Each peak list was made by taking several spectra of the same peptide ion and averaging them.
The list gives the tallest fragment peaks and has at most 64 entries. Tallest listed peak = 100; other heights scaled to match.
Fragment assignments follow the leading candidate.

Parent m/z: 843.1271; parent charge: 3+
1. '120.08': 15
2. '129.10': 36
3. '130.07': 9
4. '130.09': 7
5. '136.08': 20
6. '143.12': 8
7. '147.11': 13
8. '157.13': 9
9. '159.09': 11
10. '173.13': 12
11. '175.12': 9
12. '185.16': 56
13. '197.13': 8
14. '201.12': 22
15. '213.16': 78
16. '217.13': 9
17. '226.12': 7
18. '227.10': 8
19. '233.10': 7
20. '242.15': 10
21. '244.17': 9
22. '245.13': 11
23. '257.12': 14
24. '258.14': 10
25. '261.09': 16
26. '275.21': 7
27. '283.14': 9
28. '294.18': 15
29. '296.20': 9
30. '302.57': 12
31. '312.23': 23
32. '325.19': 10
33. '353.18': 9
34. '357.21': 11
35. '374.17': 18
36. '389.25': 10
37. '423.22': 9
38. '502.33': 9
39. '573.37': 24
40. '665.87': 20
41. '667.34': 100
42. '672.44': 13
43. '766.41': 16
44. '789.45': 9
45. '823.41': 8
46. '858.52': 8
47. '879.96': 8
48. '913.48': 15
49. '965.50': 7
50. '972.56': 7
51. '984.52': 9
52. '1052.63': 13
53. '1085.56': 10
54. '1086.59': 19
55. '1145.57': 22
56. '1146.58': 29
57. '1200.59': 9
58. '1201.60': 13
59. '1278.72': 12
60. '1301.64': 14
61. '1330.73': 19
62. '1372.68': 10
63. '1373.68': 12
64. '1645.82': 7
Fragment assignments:
  120.08 F immonium
  129.10 a1
  130.09 y1-NH3
  147.11 y1
  159.09 W immonium
  226.12 b2-H2O
  258.14 internal SLG
  275.21 y2
  357.21 b3
  389.25 y3
  502.33 y4
  573.37 y5
  665.87 y11++
  672.44 y6
  823.41 y14++
  858.52 y7
  879.96 y15++
  972.56 y8
  1330.73 y11
  1645.82 y14
Proposed peptides:
1. [+43.0058]-ISLGVKQLAEDPFNNWVALNKK (50%)
2. ISLGVK[+43.0058]QLAEDPFNNWVALNKK (45%)
Protein: Small ribosomal subunit protein bS1 (rpsA, P0AG67) | Location: 429-450

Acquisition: Biological source: Escherichia coli. Peptide fragmentation: HCD.